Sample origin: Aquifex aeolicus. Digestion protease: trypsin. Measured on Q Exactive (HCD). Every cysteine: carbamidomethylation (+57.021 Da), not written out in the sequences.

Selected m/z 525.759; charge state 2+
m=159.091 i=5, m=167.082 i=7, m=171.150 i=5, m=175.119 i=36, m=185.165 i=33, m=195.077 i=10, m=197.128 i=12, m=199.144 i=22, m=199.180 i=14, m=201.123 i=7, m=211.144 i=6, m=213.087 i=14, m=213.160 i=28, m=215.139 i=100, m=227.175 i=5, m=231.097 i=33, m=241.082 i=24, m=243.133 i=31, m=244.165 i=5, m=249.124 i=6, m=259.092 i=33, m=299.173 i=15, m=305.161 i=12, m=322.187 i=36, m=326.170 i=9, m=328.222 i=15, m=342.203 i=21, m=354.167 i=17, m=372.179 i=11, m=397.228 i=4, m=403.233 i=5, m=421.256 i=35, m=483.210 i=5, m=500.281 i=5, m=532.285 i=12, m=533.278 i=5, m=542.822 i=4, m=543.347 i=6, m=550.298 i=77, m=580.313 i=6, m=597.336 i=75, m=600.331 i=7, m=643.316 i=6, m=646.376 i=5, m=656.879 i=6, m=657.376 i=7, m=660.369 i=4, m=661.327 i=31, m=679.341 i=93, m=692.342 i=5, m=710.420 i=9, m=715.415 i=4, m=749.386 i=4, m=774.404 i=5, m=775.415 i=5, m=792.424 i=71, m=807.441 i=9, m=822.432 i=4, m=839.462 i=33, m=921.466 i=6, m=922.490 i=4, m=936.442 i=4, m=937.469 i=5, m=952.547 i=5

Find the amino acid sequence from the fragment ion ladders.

Precursor at m/z 525.759 and 2+, hence neutral mass 1049.503 Da.

We read the y series from the C-terminus, starting from water plus a proton (19.018):
y1 175.119: +156.101 = R
y2 322.187: +147.068 = F
y3 421.256: +99.069 = V
y4 550.298: +129.042 = E
y5 679.341: +129.043 = E
y6 792.424: +113.083 = L/I
y7 921.466: +129.042 = E
Gap between the last y ion and the whole peptide (MH+): 129.04 = E

b ladder, starting at 1.007 for a proton, read from the N-terminus:
b2 259.092: +258.085 = possibly E + E
b3 372.179: +113.087 = L/I

The peptide comes out as EELEEVFR, calculated mass 1049.503 Da. The steps do not tell L from I, so the letters chosen there are not shown by the ladders.

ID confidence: near certain, 99%
Peak identities:
m/z 175.119: y1
m/z 215.139: int EL-CO
m/z 231.097: a2
m/z 241.082: b2-H2O
m/z 243.133: int EL
m/z 259.092: b2
m/z 305.161: y2-NH3
m/z 322.187: y2
m/z 354.167: b3-H2O
m/z 372.179: b3
m/z 421.256: y3
m/z 483.210: b4-H2O
m/z 532.285: y4-H2O
m/z 550.298: y4
m/z 661.327: y5-H2O
m/z 679.341: y5
m/z 792.424: y6
m/z 921.466: y7